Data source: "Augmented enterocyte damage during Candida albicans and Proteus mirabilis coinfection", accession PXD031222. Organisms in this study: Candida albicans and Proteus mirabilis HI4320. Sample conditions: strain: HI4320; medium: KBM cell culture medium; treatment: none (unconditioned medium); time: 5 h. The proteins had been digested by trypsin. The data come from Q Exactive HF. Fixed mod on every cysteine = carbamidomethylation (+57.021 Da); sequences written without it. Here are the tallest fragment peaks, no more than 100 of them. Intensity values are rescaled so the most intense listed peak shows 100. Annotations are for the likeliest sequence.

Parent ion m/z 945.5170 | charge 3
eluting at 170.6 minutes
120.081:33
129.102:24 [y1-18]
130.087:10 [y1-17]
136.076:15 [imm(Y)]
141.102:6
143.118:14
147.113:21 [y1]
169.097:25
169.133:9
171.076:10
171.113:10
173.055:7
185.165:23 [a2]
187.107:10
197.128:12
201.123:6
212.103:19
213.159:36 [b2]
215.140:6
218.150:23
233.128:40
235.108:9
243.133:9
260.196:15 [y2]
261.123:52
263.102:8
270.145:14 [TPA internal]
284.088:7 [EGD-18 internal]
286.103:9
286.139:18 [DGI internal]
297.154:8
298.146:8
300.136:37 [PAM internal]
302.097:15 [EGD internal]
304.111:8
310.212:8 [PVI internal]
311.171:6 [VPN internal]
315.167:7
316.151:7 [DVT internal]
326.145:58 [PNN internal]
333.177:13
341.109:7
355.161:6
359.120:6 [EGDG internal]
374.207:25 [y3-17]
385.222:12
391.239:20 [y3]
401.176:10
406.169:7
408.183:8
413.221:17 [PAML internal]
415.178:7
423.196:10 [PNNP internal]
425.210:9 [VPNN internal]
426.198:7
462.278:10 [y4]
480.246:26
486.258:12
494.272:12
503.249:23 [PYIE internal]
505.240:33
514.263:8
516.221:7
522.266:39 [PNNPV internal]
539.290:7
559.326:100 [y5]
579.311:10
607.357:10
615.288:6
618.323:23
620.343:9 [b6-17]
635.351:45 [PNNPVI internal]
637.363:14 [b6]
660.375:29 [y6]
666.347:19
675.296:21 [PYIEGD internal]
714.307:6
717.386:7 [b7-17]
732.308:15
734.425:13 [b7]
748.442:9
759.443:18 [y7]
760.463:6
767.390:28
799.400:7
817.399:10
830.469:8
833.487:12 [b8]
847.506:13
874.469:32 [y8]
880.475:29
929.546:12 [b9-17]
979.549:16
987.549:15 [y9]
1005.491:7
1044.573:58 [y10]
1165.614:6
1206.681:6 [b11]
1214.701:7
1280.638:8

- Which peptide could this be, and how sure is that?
  LVVPNNPVIPYIEGDGIGIDVTPAMLK
Probability correct: 99%
Further peaks fit a co-eluting peptide: GVLGYTEDAVVSTDFNGEVLTSVFDAK, charge 3, m/z 945.13; its peaks: 218.150 y2, 333.177 y3, 480.246 y4, 579.311 y5, 666.347 y6, 767.390 y7, 880.475 y8, 979.549 y9, 1005.491 b10, 1165.614 y11